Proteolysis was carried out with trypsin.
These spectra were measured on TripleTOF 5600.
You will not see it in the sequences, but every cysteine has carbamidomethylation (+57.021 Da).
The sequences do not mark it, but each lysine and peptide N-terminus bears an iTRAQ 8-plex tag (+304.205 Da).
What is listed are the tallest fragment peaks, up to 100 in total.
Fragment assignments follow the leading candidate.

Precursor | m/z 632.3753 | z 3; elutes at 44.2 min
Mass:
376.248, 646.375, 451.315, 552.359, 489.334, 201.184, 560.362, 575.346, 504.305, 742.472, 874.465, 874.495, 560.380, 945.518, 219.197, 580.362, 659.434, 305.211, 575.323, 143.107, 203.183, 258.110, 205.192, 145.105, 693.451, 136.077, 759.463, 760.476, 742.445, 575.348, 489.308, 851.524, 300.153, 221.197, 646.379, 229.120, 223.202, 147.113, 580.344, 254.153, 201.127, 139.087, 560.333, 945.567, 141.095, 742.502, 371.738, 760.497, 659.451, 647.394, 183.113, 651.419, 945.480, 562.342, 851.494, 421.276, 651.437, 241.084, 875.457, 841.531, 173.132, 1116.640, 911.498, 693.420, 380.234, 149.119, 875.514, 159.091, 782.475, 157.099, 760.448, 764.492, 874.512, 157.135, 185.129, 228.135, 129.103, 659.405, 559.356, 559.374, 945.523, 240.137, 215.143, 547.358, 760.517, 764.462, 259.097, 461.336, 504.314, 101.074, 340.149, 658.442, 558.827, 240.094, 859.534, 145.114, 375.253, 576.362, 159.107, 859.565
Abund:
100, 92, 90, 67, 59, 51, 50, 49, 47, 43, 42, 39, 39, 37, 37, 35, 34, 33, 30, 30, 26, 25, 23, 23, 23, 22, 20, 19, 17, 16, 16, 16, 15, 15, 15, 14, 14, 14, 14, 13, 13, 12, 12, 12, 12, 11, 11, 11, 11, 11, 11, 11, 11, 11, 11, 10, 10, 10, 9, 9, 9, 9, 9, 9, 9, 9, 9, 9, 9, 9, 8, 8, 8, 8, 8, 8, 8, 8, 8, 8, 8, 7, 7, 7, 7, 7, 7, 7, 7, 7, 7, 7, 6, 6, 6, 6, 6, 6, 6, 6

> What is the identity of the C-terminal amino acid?
Lysine (K)

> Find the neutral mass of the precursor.
Using (m/z − 1.00728) × 3, the mass is 1894.104 Da.

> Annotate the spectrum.
y1 +K 451.32, y2 +E 580.36, y3 +L 693.45, y4 +A 764.49, y5 +S 851.52, y12 2+ 760.45, b1 +A 376.25, b2 +Q 504.31, b3 +A 575.35, b4 +A 646.38, b5 +L 759.46, b6 +D 874.50, b7 +A 945.52, y2-H2O 562.34, b5-NH3 742.45, a3 547.36, int. ALD 300.15, whole tag 305.21

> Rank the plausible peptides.
AQAALDAVSALEK
Conf.: probable, 90%
Also possible: -

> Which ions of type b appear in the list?
b1, b2, b3, b4, b5, b6 and b7.

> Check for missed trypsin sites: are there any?
Missed cleavages: none.

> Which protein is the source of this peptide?
Huntingtin interacting protein 1 related (HIP1R, A0ABI7YNX3), residues 661 to 673.